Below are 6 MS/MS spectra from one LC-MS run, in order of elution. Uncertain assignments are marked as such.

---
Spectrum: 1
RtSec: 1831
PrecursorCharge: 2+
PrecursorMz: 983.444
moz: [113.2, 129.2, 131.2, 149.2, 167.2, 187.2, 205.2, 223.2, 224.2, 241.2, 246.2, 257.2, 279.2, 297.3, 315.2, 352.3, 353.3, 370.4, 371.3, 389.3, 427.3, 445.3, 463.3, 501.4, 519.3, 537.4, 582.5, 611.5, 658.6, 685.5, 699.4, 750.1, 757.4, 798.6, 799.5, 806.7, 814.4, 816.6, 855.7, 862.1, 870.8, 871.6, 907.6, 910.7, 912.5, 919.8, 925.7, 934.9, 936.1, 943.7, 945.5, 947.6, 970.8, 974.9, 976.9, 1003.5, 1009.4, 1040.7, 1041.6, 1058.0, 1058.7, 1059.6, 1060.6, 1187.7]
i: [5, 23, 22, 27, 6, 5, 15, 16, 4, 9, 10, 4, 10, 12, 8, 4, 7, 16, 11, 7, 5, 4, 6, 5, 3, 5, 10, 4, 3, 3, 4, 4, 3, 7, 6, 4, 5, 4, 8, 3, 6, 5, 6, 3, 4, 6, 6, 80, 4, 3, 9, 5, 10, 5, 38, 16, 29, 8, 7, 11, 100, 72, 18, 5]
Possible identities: {"KKIPDPDSDDVS(ph)EVDAR": 0.55}
Assignments: {"246.2": "y(2)", "257.2": "b(2)", "370.4": "b(3)", "582.5": "b(5)", "757.4": "y(7)-H3PO4", "806.7": "y(15)-H3PO4^2+", "352.3": "b(3)-H2O", "353.3": "b(3)-NH3", "855.7": "y(15)^2+ or y(7)", "934.9": "prec-H3PO4^2+"}

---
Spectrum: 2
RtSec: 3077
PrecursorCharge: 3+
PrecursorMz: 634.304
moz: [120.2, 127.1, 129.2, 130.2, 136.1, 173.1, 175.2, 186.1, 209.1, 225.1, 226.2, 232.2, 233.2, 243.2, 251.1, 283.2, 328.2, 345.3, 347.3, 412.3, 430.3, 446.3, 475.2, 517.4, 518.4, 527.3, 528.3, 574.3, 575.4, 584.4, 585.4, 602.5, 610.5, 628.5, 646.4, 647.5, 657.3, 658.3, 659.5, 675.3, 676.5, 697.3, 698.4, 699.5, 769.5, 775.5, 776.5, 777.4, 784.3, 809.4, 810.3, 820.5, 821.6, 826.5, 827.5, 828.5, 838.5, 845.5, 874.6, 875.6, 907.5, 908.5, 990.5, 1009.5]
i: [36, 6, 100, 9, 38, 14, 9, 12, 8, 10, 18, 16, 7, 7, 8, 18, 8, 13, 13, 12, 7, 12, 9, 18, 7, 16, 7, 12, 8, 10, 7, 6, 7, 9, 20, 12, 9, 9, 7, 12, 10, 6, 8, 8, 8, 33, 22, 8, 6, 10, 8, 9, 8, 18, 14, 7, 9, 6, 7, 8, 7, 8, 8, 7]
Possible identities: {"SHCFVTYSTVEEAVATR selected as M+1": 0.90}
Protein: Apoptotic chromatin condensation inducer in the nucleus (ACIN1, Q9UKV3) | Residues: 1050-1066
Assignments: {"175.2": "y(1)", "347.3": "y(3)", "446.3": "y(4)", "517.4": "y(5)", "646.4": "y(6)", "775.5": "y(7)", "874.6": "y(8)", "225.1": "b(2)", "328.2": "b(3)", "475.2": "b(4)", "574.3": "b(5)", "675.3": "b(6)", "657.3": "b(6)-H2O", "838.5": "b(7) or y(15)^2+", "120.2": "imm. F", "136.1": "imm. Y", "518.4": "y(5) 13C"}

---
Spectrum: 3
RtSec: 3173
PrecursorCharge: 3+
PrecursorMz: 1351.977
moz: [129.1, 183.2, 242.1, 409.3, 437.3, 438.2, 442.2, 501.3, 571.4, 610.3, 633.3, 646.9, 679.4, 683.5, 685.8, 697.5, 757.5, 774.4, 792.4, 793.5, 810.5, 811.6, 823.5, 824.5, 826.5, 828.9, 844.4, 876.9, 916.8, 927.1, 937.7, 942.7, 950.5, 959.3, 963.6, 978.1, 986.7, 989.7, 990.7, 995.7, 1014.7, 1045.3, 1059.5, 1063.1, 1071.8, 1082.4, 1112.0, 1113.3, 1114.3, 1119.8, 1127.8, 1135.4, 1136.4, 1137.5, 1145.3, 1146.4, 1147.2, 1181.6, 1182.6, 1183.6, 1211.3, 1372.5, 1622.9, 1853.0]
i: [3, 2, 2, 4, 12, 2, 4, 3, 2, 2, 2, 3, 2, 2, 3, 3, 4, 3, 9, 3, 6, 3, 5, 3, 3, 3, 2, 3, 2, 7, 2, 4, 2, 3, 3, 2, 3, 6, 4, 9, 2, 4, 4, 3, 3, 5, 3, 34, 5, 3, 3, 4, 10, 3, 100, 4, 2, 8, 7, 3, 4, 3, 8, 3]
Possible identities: {"SGPISPASIPGSQMPPQPPGSQSESSSHPALSQSPMPQER selected as M+1": 0.75, "SGPISPASIPGSQMPPQPPGSQ(deam)SESSSHPALSQSPMPQER": 0.05}
Protein: AT-rich interactive domain-containing protein 1B (ARID1B, Q8NFD5) | Residues: 821-860
Assignments (top candidate): {"757.5": "y(6)", "844.4": "y(7)", "1059.5": "y(9)", "1211.3": "y(23)^2+", "1372.5": "y(26)^2+", "242.1": "b(3)", "442.2": "b(5)", "610.3": "b(7)", "697.5": "b(8)", "810.5": "b(9)", "942.7": "b(20)^2+", "995.7": "y(28)-H2O^3+", "679.4": "b(8)-H2O", "792.4": "b(9)-H2O", "793.5": "b(9)-H2O 13C", "811.6": "b(9) 13C"}

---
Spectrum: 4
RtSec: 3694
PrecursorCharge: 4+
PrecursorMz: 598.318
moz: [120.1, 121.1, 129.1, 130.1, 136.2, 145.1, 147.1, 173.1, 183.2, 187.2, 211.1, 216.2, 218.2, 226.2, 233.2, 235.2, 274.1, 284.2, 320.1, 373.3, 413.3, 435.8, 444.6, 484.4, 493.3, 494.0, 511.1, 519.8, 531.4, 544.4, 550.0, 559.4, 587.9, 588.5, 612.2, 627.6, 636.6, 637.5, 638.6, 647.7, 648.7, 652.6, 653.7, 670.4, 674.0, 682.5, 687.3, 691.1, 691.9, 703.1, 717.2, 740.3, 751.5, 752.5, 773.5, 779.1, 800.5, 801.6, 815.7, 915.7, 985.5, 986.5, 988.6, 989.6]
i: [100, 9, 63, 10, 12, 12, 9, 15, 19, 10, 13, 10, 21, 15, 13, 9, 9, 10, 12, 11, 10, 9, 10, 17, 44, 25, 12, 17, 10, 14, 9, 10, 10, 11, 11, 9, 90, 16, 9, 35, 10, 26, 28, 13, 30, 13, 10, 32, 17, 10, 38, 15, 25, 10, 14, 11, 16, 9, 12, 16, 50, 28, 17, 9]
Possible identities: {"N(deam)GFIQSLKDDPSVSKEILAEAK": 0.99}
Elemental formula: C105H172N26O37 | Protein: Immunoglobulin G-binding protein A (spa, P38507) | Residues: 297-318
Assignments: {"147.1": "y(1)", "218.2": "y(2)", "531.4": "y(5)", "773.5": "y(7)", "988.6": "y(9)", "587.9": "y(11)^2+", "636.6": "y(12)^2+", "751.5": "y(14)^2+", "815.7": "y(15)^2+", "915.7": "y(17)^2+", "691.1": "y(19)^3+", "740.3": "y(20)^3+", "173.1": "b(2)", "320.1": "b(3)", "129.1": "y(1)-H2O", "145.1": "a(2)", "120.1": "imm. F", "989.6": "y(9) 13C"}

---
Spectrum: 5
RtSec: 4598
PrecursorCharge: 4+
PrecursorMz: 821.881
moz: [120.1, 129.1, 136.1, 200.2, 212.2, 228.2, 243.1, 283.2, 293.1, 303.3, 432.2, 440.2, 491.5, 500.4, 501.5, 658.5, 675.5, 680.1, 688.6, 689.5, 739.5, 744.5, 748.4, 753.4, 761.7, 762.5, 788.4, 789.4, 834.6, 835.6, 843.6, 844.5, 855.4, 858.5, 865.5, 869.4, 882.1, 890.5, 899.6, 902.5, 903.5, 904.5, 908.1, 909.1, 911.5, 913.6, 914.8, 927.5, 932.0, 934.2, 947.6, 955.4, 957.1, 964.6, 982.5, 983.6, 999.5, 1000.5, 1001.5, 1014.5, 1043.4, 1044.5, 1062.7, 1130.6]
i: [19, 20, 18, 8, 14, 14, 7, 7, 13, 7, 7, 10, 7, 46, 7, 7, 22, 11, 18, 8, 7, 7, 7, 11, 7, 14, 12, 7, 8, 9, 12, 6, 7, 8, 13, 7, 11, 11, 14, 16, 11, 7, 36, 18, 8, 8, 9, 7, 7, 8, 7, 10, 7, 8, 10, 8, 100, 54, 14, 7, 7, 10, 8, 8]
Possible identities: {"ADNNFN(deam)KEQQNAFYEILNMPNLNEEQR": 0.35, "ADNN(deam)FNKEQQNAFYEILNMPNLNEEQR": 0.30, "ADN(deam)NFNKEQQNAFYEILNMPNLNEEQR": 0.15, "ADNNFNKEQ(deam)QNAFYEILNMPNLNEEQR": 0.05}
Protein: Immunoglobulin G-binding protein A (spa, P38507) | Residues: 154-180
Assignments (top candidate): {"303.3": "y(2)", "432.2": "y(3)", "675.5": "y(5)", "788.4": "y(6)", "902.5": "y(7)", "999.5": "y(8)", "500.4": "y(8)^2+", "1130.6": "y(9)", "882.1": "y(14)^2+", "1062.7": "b(9)", "688.6": "b(12)^2+", "843.6": "b(14)^2+", "908.1": "b(15)^2+", "964.6": "b(16)^2+", "283.2": "b(3)-H2O", "1044.5": "b(9)-H2O", "834.6": "b(14)-H2O^2+", "955.4": "y(15)^2+ or b(16)-H2O^2+", "120.1": "imm. F", "136.1": "imm. Y", "789.4": "y(6) 13C", "903.5": "y(7) 13C", "1000.5": "y(8) 13C"}

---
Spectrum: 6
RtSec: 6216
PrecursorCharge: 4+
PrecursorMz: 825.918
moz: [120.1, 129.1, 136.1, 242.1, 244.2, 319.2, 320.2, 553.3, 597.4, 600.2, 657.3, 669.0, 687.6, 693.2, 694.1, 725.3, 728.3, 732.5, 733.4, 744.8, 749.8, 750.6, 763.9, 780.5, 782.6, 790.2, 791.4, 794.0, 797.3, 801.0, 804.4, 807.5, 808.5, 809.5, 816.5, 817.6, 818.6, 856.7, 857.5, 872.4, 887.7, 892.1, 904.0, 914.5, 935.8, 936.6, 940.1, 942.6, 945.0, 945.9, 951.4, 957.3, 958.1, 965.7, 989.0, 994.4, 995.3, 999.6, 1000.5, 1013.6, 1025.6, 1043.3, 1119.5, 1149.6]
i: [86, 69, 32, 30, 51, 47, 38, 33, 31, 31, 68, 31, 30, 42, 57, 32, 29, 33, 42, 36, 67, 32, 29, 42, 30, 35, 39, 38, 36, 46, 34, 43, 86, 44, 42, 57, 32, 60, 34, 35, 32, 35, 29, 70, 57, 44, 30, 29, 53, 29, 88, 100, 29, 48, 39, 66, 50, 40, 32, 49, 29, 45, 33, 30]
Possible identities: {"N(deam)GFIQSLKDDPSQSANVLGEAQKLNDSQAPK": 0.75, "NGFIQSLKDDPSQSANVLGEAQKLNDSQAPK selected as M+1": 0.10, "NGFIQ(deam)SLKDDPSQSANVLGEAQKLNDSQAPK": 0.10}
Protein: Immunoglobulin G-binding protein A (spa, P38507) | Residues: 62-92
Assignments (top candidate): {"244.2": "y(2)", "872.4": "y(8)", "856.7": "y(16)^2+", "892.1": "y(17)^2+", "935.8": "y(18)^2+", "999.6": "y(19)^2+", "1043.3": "y(20)^2+", "728.3": "y(21)^3+", "914.5": "y(26)^3+", "1119.5": "b(10)", "129.1": "y(1)-H2O", "120.1": "imm. F"}

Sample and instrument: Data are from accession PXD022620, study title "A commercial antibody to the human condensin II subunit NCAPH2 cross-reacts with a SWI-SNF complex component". Sample source (organism): Homo sapiens. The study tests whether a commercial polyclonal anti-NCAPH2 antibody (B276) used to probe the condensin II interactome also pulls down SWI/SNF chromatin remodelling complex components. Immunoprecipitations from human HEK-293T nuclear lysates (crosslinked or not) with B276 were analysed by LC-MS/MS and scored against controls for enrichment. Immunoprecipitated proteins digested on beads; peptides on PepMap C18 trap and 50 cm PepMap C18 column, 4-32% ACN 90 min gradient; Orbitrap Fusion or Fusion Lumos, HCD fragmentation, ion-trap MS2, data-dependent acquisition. The sample: extract: on-bead tryptic digest of immunoprecipitate; method: Orbitrap Fusion. The proteins underwent trypsin digestion. Spectra were acquired by HCD fragmentation. The fragment scans are low resolution (about ±0.5 m/z).